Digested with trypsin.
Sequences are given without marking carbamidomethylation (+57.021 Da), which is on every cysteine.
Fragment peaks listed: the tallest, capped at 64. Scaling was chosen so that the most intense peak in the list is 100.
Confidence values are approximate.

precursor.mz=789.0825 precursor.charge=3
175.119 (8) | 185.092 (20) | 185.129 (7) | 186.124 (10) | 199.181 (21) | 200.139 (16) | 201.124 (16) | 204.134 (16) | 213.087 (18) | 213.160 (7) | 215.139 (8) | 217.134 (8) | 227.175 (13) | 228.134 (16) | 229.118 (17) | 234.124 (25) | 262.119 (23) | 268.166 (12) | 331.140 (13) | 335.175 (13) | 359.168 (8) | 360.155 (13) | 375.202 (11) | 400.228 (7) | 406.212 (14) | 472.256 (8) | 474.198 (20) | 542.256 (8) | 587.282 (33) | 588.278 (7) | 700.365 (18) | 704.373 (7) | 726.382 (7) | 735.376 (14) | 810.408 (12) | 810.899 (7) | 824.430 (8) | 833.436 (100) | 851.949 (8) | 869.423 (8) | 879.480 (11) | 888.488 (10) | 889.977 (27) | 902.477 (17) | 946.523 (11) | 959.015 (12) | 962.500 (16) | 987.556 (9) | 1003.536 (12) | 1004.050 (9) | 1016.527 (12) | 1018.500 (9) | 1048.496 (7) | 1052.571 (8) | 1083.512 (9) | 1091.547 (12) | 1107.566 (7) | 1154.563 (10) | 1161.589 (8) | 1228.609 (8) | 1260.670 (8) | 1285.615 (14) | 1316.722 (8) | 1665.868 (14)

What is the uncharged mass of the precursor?
That works out to 2364.226 Da: (m/z − 1.00728) × 3.

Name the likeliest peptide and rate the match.
DPFNLIPVALGHEGTGEIVAMGK
Chance of being right: 0.99

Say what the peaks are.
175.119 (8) ? | 185.092 (20) a2 | 185.129 (7) int. AL | 186.124 (10) y2-18 | 199.181 (21) int. LI-28 | 200.139 (16) int. NL-28 | 201.124 (16) ? | 204.134 (16) y2 | 213.087 (18) b2 | 213.160 (7) int. IV | 215.139 (8) ? | 217.134 (8) ? | 227.175 (13) int. LI | 228.134 (16) int. NL | 229.118 (17) ? | 234.124 (25) int. FN-28 | 262.119 (23) int. FN | 268.166 (12) int. PVA | 331.140 (13) ? | 335.175 (13) y3 | 359.168 (8) ? | 360.155 (13) b3 | 375.202 (11) int. FNL | 400.228 (7) ? | 406.212 (14) y4 | 472.256 (8) int. PFNL | 474.198 (20) b4 | 542.256 (8) ? | 587.282 (33) b5 | 588.278 (7) ? | 700.365 (18) b6 | 704.373 (7) ? | 726.382 (7) ? | 735.376 (14) y15(2+) | 810.408 (12) ? | 810.899 (7) ? | 824.430 (8) y17-18(2+) | 833.436 (100) y17(2+) | 851.949 (8) ? | 869.423 (8) ? | 879.480 (11) ? | 888.488 (10) ? | 889.977 (27) y18(2+) | 902.477 (17) ? | 946.523 (11) y19(2+) | 959.015 (12) ? | 962.500 (16) y10 | 987.556 (9) ? | 1003.536 (12) y20(2+) | 1004.050 (9) ? | 1016.527 (12) ? | 1018.500 (9) ? | 1048.496 (7) ? | 1052.571 (8) ? | 1083.512 (9) ? | 1091.547 (12) y11 | 1107.566 (7) ? | 1154.563 (10) ? | 1161.589 (8) ? | 1228.609 (8) y12 | 1260.670 (8) ? | 1285.615 (14) y13 | 1316.722 (8) ? | 1665.868 (14) y17